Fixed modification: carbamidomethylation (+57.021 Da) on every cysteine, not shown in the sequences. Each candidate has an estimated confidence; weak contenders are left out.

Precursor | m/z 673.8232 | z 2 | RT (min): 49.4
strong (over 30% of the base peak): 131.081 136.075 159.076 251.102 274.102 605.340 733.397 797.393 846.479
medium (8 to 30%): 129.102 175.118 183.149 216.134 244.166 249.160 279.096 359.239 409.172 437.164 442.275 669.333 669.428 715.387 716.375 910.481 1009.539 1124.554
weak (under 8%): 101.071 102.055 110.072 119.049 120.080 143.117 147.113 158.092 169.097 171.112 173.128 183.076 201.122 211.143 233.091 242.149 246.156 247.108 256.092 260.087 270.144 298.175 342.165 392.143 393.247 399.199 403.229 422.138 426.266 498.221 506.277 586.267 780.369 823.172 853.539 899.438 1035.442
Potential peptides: {"SADYIQYM[+15.9949]LAR": 0.99}
Modifications: oxidation on M8 | Chemical formula: C59H91N15O19S | Mass error: -1.3 ppm | Bond coverage: 9 of 10 | Source protein: DUF4398 domain-containing protein (HMPREF9195_01441, A0AA87NM54) | Stretches of unproven order: S1-A2
Marked peaks: 175.118 y(1) +R; 246.156 y(2) +A; 359.239 y(3) +L; 506.277 y(4) +M[+15.9949]; 669.333 y(5) +Y; 797.393 y(6) +Q; 399.199 y(6)++; 910.481 y(7) +I; 159.076 b(2) +SA; 274.102 b(3) +D; 437.164 b(4) +Y; 158.092 y(1)-NH3; 442.275 y(4)-CH4SO; 605.340 y(5)-CH4SO; 733.397 y(6)-CH4SO; 780.369 y(6)-NH3; 846.479 y(7)-CH4SO; 1009.539 y(8)-CH4SO; 586.267 y(9)-NH3++; 256.092 b(3)-H2O; 131.081 a(2); 409.172 a(4); 242.149 int. IQ; 251.102 int. DY-CO; 279.096 int. DY; 101.071 immonium Q; 136.075 immonium Y

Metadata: Experimental condition: material: cell pellet. The proteins had been digested by trypsin. Spectrometer: Q Exactive.